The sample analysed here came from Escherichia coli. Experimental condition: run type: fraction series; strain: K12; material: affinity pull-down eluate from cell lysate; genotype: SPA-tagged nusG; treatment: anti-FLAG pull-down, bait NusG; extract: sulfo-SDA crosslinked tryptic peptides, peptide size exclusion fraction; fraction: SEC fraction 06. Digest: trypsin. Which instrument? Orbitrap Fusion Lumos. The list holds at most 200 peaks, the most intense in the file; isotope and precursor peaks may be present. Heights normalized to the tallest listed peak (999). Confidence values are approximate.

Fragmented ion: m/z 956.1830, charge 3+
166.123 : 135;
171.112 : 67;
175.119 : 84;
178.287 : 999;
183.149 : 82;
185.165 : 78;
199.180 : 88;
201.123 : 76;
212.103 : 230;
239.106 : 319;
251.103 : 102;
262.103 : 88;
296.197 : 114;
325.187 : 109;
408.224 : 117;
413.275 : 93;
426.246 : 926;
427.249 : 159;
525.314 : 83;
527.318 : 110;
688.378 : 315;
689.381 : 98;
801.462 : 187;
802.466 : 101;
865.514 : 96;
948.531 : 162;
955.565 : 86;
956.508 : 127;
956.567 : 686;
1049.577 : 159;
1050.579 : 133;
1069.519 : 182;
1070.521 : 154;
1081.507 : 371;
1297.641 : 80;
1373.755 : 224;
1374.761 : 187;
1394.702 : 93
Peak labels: 175.119 y1 | 201.123 b2 | 212.103 NP internal | 296.197 b3-H2O | 325.187 PNL internal | 413.275 b4 | 426.246 y4 | 427.249 y4 isotope | 525.314 y5 | 527.318 b5 | 688.378 y6 | 689.381 y6 isotope | 801.462 y7 | 802.466 y7 isotope | 865.514 b8 | 948.531 y8 | 1049.577 y9 | 1050.579 y9 isotope | 1373.755 y12 | 1374.761 y12 isotope
Best match: VTLVNPQISPDLSEPNLTFIYVPPGR
ID confidence: good, 90%
Elemental formula: C132H208N32O39
Precursor error: -0.2 ppm
Explained intensity: 49%
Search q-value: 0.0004
From protein: Adenylate cyclase (cyaA, Q8XAP1)
Protein positions: 433-458
Precursor neutral mass: 2865.527 Da